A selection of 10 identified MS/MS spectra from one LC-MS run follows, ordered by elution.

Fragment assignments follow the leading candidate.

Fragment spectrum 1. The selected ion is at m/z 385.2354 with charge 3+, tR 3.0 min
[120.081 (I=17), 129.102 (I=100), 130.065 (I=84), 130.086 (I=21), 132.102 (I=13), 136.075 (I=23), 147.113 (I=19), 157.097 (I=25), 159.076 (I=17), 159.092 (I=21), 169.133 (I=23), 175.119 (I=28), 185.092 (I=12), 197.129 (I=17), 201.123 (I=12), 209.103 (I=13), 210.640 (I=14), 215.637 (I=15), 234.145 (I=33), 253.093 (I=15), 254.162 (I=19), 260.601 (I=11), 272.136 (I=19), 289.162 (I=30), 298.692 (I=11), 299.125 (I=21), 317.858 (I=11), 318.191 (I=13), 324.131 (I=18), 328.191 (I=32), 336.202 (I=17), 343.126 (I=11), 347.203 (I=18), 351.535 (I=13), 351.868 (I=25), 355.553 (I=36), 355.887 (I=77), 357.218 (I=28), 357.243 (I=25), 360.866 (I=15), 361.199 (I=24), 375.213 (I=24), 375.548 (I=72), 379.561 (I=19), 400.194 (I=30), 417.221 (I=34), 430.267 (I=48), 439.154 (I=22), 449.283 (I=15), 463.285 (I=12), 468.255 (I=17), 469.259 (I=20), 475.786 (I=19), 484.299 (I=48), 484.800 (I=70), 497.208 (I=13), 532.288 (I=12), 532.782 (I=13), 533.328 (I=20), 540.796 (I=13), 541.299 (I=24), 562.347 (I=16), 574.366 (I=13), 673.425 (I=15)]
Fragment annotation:
| m/z | ion |
|---|---|
| 147.113 | y1 +K |
| 234.145 | y2 +S |
| 430.267 | y4 +PV |
| 215.637 | y4²⁺ |
| 328.191 | y6²⁺ +PQ |
| 298.692 | b5²⁺ |
| 129.102 | y1-H2O |
| 130.086 | y1-NH3 |
| 541.299 | y5-NH3 |
| 379.561 | p-NH3³⁺ |
Rank 1: KLKEPQPVSK (confidence 0.90)

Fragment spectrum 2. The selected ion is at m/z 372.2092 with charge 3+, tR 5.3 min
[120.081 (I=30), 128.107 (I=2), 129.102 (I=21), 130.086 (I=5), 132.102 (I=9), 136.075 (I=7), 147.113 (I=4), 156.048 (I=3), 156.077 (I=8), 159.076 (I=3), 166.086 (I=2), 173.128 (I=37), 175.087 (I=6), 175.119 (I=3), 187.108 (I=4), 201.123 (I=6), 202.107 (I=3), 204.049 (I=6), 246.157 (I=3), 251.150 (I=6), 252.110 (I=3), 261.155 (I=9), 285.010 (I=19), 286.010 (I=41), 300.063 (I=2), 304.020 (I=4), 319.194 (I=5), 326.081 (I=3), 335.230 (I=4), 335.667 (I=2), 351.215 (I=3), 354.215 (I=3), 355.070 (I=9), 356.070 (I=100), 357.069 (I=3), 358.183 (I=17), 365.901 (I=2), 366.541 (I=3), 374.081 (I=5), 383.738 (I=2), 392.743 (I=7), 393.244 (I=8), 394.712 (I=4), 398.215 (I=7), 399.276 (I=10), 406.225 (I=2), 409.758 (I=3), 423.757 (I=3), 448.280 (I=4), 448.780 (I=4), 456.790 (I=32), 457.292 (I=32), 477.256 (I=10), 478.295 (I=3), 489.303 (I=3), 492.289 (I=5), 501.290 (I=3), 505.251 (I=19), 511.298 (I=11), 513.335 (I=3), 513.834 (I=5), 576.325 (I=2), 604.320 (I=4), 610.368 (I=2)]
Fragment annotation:
| m/z | ion |
|---|---|
| 147.113 | y1 +K |
| 261.155 | y2 +N |
| 398.215 | y3 +H |
| 511.298 | y4 +L |
| 610.368 | y5 +V |
| 358.183 | b3 +RSN |
| 505.251 | b4 +F |
| 604.320 | b5 +V |
| 129.102 | y1-H2O |
| 130.086 | y1-NH3 |
| 477.256 | a4 |
| 576.325 | a5 |
| 120.081 | immonium F |
Rank 1: RSNFVLHNK (confidence 0.99)

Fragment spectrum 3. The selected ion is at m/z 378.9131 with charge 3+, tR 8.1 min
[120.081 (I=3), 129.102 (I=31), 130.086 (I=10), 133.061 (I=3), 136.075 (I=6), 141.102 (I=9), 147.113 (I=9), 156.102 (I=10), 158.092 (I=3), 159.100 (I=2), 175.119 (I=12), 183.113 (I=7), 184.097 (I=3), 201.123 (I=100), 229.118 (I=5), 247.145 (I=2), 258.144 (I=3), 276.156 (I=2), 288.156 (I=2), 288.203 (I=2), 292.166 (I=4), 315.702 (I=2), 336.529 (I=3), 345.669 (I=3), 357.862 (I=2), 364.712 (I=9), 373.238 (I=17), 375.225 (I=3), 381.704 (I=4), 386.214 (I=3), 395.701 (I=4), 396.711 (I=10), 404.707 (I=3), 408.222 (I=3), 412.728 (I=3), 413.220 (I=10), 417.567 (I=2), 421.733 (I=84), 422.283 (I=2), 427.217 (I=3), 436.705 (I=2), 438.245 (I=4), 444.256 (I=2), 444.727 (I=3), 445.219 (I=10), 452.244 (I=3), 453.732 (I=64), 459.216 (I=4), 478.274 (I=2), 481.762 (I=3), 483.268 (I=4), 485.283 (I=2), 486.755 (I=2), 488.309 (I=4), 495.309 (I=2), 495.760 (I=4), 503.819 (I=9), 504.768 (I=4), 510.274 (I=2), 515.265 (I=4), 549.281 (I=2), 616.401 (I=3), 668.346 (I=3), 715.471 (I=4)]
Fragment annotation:
| m/z | ion |
|---|---|
| 147.113 | y1 +K |
| 276.156 | y2 +E |
| 375.225 | y3 +V |
| 488.309 | y4 +L |
| 616.401 | y5 +K |
| 715.471 | y6 +V |
| 422.283 | y7²⁺ +K |
| 503.819 | y8²⁺ +Y |
| 292.166 | b2 +KY |
| 129.102 | y1-H2O |
| 130.086 | y1-NH3 |
| 258.144 | y2-H2O |
| 495.309 | y8-NH3²⁺ |
| 315.702 | b5-NH3²⁺ |
| 373.238 | p-NH3³⁺ |
| 136.075 | immonium Y |
Rank 1: KYKVKLVEK (confidence 0.90)

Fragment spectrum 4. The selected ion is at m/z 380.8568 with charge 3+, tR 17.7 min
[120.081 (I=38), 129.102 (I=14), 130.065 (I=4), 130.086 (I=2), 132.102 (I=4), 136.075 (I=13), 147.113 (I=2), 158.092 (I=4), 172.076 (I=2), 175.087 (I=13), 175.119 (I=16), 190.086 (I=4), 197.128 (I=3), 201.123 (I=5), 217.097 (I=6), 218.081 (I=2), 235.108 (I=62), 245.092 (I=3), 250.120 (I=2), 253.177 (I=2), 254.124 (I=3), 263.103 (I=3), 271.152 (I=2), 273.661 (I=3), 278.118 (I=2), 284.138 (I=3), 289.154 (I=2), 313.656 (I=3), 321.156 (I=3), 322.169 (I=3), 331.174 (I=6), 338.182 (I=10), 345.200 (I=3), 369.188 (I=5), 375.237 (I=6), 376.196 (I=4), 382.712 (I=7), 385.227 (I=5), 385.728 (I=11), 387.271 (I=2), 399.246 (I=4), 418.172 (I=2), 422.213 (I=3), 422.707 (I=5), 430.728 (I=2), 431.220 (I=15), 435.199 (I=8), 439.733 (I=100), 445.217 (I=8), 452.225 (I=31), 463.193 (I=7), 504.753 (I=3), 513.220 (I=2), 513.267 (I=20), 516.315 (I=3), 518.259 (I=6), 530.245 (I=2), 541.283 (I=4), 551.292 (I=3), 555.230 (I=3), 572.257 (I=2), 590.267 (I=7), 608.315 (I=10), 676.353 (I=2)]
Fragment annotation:
| m/z | ion |
|---|---|
| 175.119 | y1 +R |
| 338.182 | y2 +Y |
| 452.225 | y3 +N |
| 551.292 | y4 +V |
| 608.315 | y5 +G |
| 382.712 | y6²⁺ +R |
| 439.733 | y7²⁺ +N |
| 513.267 | y8²⁺ +F |
| 263.103 | b2 +DF |
| 590.267 | b5 +NRG |
| 158.092 | y1-NH3 |
| 321.156 | y2-NH3 |
| 435.199 | y3-NH3 |
| 431.220 | y7-NH3²⁺ |
| 504.753 | y8-NH3²⁺ |
| 245.092 | b2-H2O |
| 572.257 | b5-H2O |
| 235.108 | a2 |
| 271.152 | internal-NR |
| 120.081 | immonium F |
| 136.075 | immonium Y |
Rank 1: DFNRGVNYR (confidence 0.99)

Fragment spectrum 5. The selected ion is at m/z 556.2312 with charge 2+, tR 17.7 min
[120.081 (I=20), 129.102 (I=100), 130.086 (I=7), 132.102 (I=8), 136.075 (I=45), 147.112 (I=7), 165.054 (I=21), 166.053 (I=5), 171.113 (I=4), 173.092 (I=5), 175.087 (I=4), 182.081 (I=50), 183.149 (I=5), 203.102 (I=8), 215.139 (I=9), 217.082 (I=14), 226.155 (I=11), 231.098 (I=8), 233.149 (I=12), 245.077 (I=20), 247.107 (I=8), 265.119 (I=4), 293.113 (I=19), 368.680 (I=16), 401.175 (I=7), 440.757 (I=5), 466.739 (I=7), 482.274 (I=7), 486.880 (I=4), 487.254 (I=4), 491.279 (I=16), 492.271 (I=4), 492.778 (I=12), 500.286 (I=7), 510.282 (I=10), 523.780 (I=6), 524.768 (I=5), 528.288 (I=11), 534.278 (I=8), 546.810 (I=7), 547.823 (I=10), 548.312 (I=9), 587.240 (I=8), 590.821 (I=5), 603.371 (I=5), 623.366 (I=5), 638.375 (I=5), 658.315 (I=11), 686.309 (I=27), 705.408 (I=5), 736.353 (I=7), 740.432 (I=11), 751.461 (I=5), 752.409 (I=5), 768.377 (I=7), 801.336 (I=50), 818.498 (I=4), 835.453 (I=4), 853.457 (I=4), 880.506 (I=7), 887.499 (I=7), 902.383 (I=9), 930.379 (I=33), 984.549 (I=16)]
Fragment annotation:
| m/z | ion |
|---|---|
| 182.081 | y1 +Y |
| 245.077 | b2 +DE |
| 401.175 | b3 +R |
| 587.240 | b5 +EG |
| 686.309 | b6 +V |
| 801.336 | b7 +D |
| 930.379 | b8 +E |
| 293.113 | y2-H2O |
| 217.082 | a2 |
| 658.315 | a6 |
| 902.383 | a8 |
| 136.075 | immonium Y |
Rank 1: DEREGVDEY (confidence 0.99)
Probable second peptide in the scan: KPFHKIETL, 2+, precursor 556.83. Ions: y1 132.102, b2 226.155, y2 233.149, b4 510.282, y5 603.371, b5 638.375, y6 740.432, b6 751.461, b7 880.506, y7 887.499, y8 984.549

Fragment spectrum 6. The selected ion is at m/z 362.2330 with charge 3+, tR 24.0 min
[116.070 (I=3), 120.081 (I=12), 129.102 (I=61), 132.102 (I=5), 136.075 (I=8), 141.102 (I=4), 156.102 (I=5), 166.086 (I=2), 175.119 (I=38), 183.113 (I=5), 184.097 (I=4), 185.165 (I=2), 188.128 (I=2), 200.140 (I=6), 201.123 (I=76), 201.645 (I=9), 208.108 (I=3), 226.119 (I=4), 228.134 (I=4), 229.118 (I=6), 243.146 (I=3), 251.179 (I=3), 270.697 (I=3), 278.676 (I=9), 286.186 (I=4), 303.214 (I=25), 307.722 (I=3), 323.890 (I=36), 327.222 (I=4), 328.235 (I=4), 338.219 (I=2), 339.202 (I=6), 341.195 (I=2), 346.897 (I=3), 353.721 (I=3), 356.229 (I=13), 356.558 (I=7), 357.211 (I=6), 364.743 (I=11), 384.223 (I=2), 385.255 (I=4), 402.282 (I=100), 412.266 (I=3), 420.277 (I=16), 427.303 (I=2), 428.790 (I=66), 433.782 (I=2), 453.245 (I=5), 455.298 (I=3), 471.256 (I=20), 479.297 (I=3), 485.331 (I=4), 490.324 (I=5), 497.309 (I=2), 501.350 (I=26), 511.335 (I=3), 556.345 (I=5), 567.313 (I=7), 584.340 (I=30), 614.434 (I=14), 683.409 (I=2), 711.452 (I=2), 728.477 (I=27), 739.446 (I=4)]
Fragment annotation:
| m/z | ion |
|---|---|
| 175.119 | y1 +R |
| 303.214 | y2 +K |
| 402.282 | y3 +V |
| 201.645 | y3²⁺ |
| 501.350 | y4 +V |
| 251.179 | y4²⁺ |
| 614.434 | y5 +L |
| 307.722 | y5²⁺ |
| 728.477 | y6 +N |
| 364.743 | y6²⁺ |
| 428.790 | y7²⁺ +K |
| 485.331 | y8²⁺ +I |
| 323.890 | y8³⁺ |
| 229.118 | b2 +DI |
| 357.211 | b3 +K |
| 471.256 | b4 +N |
| 584.340 | b5 +L |
| 683.409 | b6 +V |
| 286.186 | y2-NH3 |
| 385.255 | y3-NH3 |
| 711.452 | y6-NH3 |
| 420.277 | y7-NH3²⁺ |
| 339.202 | b3-H2O |
| 453.245 | b4-H2O |
| 567.313 | b5-NH3 |
| 201.123 | a2 |
| 556.345 | a5 |
| 356.229 | p-H2O³⁺ |
| 356.558 | p-NH3³⁺ |
| 200.140 | internal-NL-CO |
| 228.134 | internal-NL |
| 243.146 | internal-KN |
| 455.298 | internal-KNLV |
Rank 1: DIKNLVVKR (confidence 0.99)

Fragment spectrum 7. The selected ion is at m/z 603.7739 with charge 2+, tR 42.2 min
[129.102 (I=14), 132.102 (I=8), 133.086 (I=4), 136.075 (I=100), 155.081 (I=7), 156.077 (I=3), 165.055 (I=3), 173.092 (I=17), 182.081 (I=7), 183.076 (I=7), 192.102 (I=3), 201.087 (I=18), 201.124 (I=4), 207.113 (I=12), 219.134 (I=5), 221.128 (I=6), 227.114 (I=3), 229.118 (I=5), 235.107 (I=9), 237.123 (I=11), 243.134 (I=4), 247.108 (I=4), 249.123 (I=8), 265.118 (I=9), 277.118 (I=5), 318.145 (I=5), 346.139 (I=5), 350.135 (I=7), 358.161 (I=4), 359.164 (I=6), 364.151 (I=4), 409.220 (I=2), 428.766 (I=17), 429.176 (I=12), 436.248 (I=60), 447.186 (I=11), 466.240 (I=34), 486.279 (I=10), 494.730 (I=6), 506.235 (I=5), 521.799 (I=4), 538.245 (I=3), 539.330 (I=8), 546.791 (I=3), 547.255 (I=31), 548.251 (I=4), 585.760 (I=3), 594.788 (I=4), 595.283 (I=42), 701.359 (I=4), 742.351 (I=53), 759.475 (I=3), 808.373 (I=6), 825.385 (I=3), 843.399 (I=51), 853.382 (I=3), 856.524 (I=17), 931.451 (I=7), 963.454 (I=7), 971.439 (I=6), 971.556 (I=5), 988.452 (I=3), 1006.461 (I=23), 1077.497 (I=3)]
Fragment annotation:
| m/z | ion |
|---|---|
| 182.081 | y1 +Y |
| 409.220 | y3 +AR |
| 466.240 | y4 +G |
| 595.283 | y5 +E |
| 742.351 | y6 +F |
| 843.399 | y7 +T |
| 1006.461 | y8 +Y |
| 1077.497 | y9 +A |
| 201.087 | b2 +EA |
| 364.151 | b3 +Y |
| 825.385 | y7-H2O |
| 988.452 | y8-H2O |
| 494.730 | y8-H2O²⁺ |
| 183.076 | b2-H2O |
| 346.139 | b3-H2O |
| 447.186 | b4-H2O |
| 173.092 | a2 |
| 207.113 | internal-AY-CO |
| 221.128 | internal-TF-CO |
| 235.107 | internal-AY |
| 237.123 | internal-YT-CO |
| 247.108 | internal-YT-H2O |
| 249.123 | internal-TF |
| 265.118 | internal-YT |
| 277.118 | internal-FE |
| 136.075 | immonium Y |
Rank 1: EAYTFEGARY (confidence 0.99)

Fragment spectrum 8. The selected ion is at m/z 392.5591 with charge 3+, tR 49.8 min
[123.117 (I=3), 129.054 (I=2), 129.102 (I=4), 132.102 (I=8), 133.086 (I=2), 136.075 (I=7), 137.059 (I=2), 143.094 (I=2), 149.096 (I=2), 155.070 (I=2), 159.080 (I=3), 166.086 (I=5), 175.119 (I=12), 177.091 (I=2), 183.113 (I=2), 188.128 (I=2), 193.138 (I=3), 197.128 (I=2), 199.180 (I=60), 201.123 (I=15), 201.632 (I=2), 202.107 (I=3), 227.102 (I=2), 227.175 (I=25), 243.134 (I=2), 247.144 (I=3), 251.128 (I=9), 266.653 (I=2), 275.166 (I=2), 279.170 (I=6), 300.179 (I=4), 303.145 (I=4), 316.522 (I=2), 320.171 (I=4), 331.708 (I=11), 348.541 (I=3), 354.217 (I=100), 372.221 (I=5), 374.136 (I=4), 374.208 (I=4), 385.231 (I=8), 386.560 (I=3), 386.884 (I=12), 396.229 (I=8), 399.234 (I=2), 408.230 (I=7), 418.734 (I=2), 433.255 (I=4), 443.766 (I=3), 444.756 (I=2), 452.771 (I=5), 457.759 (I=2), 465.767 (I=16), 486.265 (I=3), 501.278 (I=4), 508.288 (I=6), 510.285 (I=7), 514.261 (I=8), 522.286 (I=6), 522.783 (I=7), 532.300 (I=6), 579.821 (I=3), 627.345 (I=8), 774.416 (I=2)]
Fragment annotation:
| m/z | ion |
|---|---|
| 175.119 | y1 +R |
| 201.632 | y3²⁺ +AR |
| 275.166 | y4²⁺ +F |
| 331.708 | y5²⁺ +L |
| 396.229 | y6²⁺ +E |
| 316.522 | y7³⁺ +R |
| 354.217 | y8³⁺ +L |
| 514.261 | b4 |
| 627.345 | b5 +L |
| 774.416 | b6 +F |
| 501.278 | b8²⁺ +AR |
| 385.231 | y3-NH3 |
| 532.300 | y4-NH3 |
| 266.653 | y4-NH3²⁺ |
| 465.767 | y7-NH3²⁺ |
| 201.123 | a2 |
| 486.265 | a4 |
| 386.560 | p-H2O³⁺ |
| 386.884 | p-NH3³⁺ |
| 399.234 | internal-LRE |
Rank 1: DLRELFARR (confidence 0.99)

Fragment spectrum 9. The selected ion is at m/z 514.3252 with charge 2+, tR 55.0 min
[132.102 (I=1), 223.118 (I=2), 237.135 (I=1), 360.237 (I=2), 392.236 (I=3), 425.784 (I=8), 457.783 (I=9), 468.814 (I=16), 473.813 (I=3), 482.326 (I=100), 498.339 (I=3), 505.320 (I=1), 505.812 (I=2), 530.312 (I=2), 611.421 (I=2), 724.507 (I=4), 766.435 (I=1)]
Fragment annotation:
| m/z | ion |
|---|---|
| 132.102 | y1 +L |
| 498.339 | y4 +PRL |
| 611.421 | y5 +L |
| 724.507 | y6 +L |
| 530.312 | b4 |
| 392.236 | b6²⁺ +PR |
| 766.435 | b6-NH3 |
| 482.326 | p-CH4SO²⁺ |
| 505.320 | p-H2O²⁺ |
| 505.812 | p-NH3²⁺ |
Rank 1: M[+15.9949]RLLPRLL (confidence 0.90)

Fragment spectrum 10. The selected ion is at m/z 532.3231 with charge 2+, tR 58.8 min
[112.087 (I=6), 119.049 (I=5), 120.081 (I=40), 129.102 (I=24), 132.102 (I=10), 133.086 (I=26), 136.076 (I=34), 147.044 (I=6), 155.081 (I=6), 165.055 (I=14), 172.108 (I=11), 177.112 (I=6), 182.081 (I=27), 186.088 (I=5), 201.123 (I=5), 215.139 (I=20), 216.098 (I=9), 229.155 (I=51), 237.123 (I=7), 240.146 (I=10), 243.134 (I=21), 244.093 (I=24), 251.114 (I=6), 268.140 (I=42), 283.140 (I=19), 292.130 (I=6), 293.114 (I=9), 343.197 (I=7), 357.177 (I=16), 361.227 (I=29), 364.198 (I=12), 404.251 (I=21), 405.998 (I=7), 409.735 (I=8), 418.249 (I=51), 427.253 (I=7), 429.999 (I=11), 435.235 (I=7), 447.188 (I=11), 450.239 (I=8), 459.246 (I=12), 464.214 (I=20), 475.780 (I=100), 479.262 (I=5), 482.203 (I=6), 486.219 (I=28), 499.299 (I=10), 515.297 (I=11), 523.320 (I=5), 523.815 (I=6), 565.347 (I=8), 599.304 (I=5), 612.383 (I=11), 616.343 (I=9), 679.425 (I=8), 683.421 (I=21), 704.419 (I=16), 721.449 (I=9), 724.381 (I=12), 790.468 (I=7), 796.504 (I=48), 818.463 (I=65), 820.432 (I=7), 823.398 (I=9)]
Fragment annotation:
| m/z | ion |
|---|---|
| 132.102 | y1 +L |
| 229.155 | y2 +P |
| 343.197 | y3 +N |
| 499.299 | y4 +R |
| 612.383 | y5 +L |
| 683.421 | y6 +A |
| 796.504 | y7 +L |
| 268.140 | b2 +[-17.0265]-QR |
| 565.347 | b5 +LAL |
| 721.449 | b6 +R |
| 361.227 | b6²⁺ |
| 418.249 | b7²⁺ +N |
| 251.114 | b2-NH3 |
| 364.198 | b3-NH3 |
| 435.235 | b4-NH3 |
| 704.419 | b6-NH3 |
| 818.463 | b7-NH3 |
| 409.735 | b7-NH3²⁺ |
| 240.146 | a2 |
| 523.320 | p-H2O²⁺ |
| 112.087 | immonium R-NH3 |
Rank 1: [-17.0265]-QRLALRNPL (confidence 0.99)
Probable second peptide in the scan: NELEIPGQY, 2+, precursor 531.76. Ions: y1 182.081, b2 244.093, b3 357.177, y4 464.214, b4 486.219, b5 599.304

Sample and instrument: organism=Homo sapiens. W6/32 immunoprecipitation of MHC class I from CHAPS lysates, TFA elution, split onto C18 Sep-Pak with 5/20/35/50% ACN or sequential elution, C18 desalting; nanoLC (EASY-nLC 1200, C18-AQ, 44 min) on Orbitrap Exploris 480 / Q Exactive, DDA. Sample conditions: strain: LP-1; material: cell line MHC class I immunopeptides; extract: 35% acetonitrile C18 elution. Digestion protocol: none (no protease). Frag. method: HCD.